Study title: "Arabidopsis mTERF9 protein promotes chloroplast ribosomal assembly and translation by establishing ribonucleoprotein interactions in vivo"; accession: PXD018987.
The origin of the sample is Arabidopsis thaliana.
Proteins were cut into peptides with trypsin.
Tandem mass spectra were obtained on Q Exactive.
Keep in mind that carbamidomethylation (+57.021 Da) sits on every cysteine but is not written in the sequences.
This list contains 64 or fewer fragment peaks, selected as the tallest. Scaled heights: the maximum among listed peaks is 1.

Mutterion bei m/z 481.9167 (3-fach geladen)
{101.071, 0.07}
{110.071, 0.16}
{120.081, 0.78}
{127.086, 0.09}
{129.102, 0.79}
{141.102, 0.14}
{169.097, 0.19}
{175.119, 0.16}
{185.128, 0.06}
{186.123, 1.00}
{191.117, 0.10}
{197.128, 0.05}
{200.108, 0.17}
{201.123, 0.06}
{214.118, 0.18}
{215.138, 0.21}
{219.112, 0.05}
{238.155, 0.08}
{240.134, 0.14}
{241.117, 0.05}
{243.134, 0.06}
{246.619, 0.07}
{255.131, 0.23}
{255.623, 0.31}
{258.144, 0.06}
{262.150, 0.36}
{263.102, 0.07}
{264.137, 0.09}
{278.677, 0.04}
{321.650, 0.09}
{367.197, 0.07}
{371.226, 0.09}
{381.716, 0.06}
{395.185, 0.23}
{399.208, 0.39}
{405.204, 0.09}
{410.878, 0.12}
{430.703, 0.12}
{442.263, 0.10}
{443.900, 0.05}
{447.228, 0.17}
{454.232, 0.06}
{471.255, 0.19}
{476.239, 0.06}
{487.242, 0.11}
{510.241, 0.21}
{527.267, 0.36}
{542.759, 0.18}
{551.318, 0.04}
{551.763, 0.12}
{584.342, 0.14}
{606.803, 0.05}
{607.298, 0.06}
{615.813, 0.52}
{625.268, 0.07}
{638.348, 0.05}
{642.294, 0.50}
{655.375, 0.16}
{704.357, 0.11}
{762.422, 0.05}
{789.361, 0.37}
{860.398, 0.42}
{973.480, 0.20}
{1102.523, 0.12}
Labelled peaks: 175.119 -> y1; 262.150 -> y2; 399.208 -> y3; 200.108 -> y3^2+; 527.267 -> y4; 264.137 -> y4^2+; 642.294 -> y5; 321.650 -> y5^2+; 789.361 -> y6; 395.185 -> y6^2+; 860.398 -> y7; 430.703 -> y7^2+; 973.480 -> y8; 487.242 -> y8^2+; 1102.523 -> y9; 551.763 -> y9^2+; 615.813 -> y10^2+; 410.878 -> y10^3+; 443.900 -> y11^3+; 214.118 -> b2; 471.255 -> b4; 584.342 -> b5; 655.375 -> b6; 510.241 -> y4-17; 255.131 -> y4-18^2+; 255.623 -> y4-17^2+; 625.268 -> y5-17; 542.759 -> y9-18^2+; 606.803 -> y10-18^2+; 607.298 -> y10-17^2+; 454.232 -> b4-17; 638.348 -> b6-17; 186.123 -> a2; 476.239 -> parent-17^3+; 185.128 -> int(IA); 191.117 -> int(AF-28); 215.138 -> int(EI-28); 219.112 -> int(AF); 240.134 -> int(KE-18); 243.134 -> int(EI); 258.144 -> int(KE); 263.102 -> int(FD); 371.226 -> int(KEI); 442.263 -> int(KEIA); 101.071 -> immonium Q; 110.071 -> immonium H; 120.081 -> immonium F
Interpretation: NVKEIAFDQHSR, 0.99
Formula: C62H98N20O20
Calculated mass: 1442.7266 Da
Backbone bonds with an ion: 11 of 11
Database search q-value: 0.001
Order not shown by the fragments: none